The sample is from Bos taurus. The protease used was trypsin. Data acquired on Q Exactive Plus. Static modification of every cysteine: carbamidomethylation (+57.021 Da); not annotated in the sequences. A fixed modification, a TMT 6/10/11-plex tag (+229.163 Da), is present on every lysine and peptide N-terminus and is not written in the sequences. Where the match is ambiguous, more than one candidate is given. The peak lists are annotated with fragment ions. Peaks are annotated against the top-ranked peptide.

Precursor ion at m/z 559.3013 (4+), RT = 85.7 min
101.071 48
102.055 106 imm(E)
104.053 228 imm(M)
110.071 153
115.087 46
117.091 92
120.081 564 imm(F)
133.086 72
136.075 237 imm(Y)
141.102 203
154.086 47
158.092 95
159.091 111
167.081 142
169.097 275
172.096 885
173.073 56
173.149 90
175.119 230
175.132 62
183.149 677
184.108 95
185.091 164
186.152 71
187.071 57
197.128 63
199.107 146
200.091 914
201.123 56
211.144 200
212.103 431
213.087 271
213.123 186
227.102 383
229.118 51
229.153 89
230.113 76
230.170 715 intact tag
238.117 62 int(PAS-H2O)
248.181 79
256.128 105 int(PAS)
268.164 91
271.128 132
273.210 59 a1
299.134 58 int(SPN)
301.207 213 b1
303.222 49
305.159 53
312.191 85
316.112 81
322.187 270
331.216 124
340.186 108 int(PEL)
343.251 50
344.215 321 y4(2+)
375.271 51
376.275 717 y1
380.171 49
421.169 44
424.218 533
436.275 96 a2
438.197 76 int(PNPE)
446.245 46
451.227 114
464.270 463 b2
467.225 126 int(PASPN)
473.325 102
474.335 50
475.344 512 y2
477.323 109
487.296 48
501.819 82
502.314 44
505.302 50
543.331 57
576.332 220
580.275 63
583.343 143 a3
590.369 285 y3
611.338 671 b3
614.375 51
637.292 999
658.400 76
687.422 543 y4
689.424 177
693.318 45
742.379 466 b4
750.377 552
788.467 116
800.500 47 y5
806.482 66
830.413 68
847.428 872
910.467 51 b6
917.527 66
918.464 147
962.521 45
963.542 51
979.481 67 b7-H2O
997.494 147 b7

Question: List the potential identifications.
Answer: AYFMPASPNPELPDVK
Confidence: 99%

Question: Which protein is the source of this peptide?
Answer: Vitamin D-binding protein (GC, Q3MHN5), residues 311 to 326; number of other genes with the same peptide: 1.

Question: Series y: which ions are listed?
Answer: y1, y2, y3, y4 and y5.